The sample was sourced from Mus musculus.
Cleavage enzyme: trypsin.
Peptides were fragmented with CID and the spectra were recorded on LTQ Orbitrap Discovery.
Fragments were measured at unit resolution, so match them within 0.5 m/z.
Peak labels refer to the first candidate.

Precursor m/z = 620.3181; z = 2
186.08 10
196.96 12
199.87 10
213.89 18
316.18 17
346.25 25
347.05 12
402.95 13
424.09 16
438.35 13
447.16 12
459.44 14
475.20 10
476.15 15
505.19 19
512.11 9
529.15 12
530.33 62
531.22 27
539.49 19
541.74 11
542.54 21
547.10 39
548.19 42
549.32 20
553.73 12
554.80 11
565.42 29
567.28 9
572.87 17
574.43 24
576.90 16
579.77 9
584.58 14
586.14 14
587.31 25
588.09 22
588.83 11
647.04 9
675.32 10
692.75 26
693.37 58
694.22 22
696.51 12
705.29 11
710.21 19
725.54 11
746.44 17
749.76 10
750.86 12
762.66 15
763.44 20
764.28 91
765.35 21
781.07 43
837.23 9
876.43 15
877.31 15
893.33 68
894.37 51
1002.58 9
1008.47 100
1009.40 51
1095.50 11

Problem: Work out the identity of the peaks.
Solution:
y3+ 346.25
b3+ 347.05
y8++ 447.16
b4+ 476.15
b5-H2O+ 529.15
y5+ 530.33
y5+ isotope 531.22
b5+ 547.10
y10++ 548.19
y6+ 693.37
y6+ isotope 694.22
b6+ 710.21
y7+ 764.28
y7+ isotope 765.35
y8+ 893.33
y9+ 1008.47
y9+ isotope 1009.40
y10+ 1095.50

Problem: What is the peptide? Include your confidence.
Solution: [+57.0215]-SSDEAYAIAKK
Probability correct: 0.90
Alternative assignments: nothing close

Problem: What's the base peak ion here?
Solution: m/z 1008.47 is assigned as y9+, that is, the last 9 residues (DEAYAIAKK), charge 1+.